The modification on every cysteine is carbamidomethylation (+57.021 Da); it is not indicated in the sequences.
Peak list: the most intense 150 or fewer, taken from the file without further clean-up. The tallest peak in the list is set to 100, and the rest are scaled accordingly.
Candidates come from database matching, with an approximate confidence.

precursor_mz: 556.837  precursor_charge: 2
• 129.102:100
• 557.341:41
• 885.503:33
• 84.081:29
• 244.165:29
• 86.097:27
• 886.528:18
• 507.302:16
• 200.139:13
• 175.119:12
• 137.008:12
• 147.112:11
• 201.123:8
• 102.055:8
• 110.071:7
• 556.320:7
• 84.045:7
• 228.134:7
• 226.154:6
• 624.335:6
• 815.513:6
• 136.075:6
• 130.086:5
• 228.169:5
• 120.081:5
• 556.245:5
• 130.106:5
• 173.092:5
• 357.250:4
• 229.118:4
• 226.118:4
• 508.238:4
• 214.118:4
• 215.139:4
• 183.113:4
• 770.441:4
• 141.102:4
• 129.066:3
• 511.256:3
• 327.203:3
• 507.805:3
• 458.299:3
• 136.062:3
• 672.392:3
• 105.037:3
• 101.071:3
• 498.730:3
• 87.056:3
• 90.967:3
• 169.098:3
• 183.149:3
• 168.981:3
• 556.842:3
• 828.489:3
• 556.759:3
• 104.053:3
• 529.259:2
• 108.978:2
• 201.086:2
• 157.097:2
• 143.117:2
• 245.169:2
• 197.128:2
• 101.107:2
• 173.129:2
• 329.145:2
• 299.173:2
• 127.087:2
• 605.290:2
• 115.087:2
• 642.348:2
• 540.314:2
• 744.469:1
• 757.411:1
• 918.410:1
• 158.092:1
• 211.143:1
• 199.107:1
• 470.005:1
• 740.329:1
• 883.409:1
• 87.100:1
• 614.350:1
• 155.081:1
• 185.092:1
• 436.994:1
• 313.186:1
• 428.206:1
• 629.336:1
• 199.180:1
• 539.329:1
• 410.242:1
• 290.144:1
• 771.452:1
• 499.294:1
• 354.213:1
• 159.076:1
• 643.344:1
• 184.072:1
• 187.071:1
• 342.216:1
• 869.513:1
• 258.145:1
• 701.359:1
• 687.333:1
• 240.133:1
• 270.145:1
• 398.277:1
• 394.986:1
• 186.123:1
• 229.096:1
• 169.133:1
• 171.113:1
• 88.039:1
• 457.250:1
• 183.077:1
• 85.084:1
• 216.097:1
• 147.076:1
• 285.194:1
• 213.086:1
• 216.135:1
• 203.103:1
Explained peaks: 147.112: y1, 244.165: y2, 357.250: y3, 458.299: y4, 672.392: y6, 828.489: y8, 885.503: y9, 507.302: y10++, 228.169: b2, 285.194: b3, 342.216: b4, 869.513: b9, 129.102: y1-H2O, 130.086: y1-NH3, 226.154: y2-H2O, 211.143: b2-NH3, 270.145: b6-NH3++, 214.118: GGV internal, 329.145: GGVD internal, 84.081: imm. K-NH3, 86.097: imm. L/I, 88.039: imm. D, 101.107: imm. K, 85.084: imm. K-NH3 isotope, 87.100: imm. L/I isotope, 130.106: y1-H2O isotope, 245.169: y2 isotope, 507.805: y10++ isotope
Peptide call: VKGGVDVTLPK (confidence 0.99)
Chemical formula: C50H89N13O15; Explained intensity: 49%; Cleavages seen: 9 of 10; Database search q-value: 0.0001; Observed mass: 1111.659 Da; Order taken from the database: D6-V7

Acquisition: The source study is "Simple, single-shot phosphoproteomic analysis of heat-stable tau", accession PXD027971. Organisms in this study: Macaca mulatta and Rattus norvegicus. Recorded for this sample: material: dorsolateral prefrontal cortex; time: 15.5 years of age; age group: young; extract: heat-stable fraction, total lysate (unenriched). Cleaved with trypsin. Instrument | Q Exactive.